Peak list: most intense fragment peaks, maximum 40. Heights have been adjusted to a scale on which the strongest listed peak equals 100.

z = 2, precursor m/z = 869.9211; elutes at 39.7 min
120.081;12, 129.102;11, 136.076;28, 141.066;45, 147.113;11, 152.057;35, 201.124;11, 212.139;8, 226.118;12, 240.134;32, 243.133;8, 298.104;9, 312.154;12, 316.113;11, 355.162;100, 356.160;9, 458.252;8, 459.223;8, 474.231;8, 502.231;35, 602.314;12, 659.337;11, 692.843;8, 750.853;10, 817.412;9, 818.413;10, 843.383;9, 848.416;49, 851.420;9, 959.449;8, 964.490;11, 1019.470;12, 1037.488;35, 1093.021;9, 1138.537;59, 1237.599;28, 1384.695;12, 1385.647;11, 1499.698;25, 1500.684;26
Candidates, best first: {"[Carbamyl]-PVDFVTADKFDENAK": 0.99}
Mods: carbamylation on the N-terminus; Molecular formula: C77H115N19O27; Monoisotopic mass: 1737.8210 Da; Error: +3.8 ppm; Matched intensity: 58%; Backbone bonds with an ion: 8 of 14; Protein's organism: Homo sapiens; Measured neutral mass: 1737.828 Da
What each peak is: 120.08 is Imm-F, 129.10 is y1-H2O, 141.07 is b1, 147.11 is y1, 201.12 is y2-NH3, 212.14 is a2, 240.13 is b2, 355.16 is b3, 474.23 is a4, 502.23 is b4, 692.84 is y12 2+, 851.42 is y7, 1019.47 is y9-H2O, 1037.49 is y9, 1138.54 is y10, 1237.60 is y11, 1499.70 is y13

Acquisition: Source organism: Homo sapiens. The sample: run type: fraction series; strain: MHCC97H; material: cells; health: hepatocellular carcinoma; method: Q Exactive, data-dependent LC-MS/MS; fraction: fraction 2. Fragmented by HCD.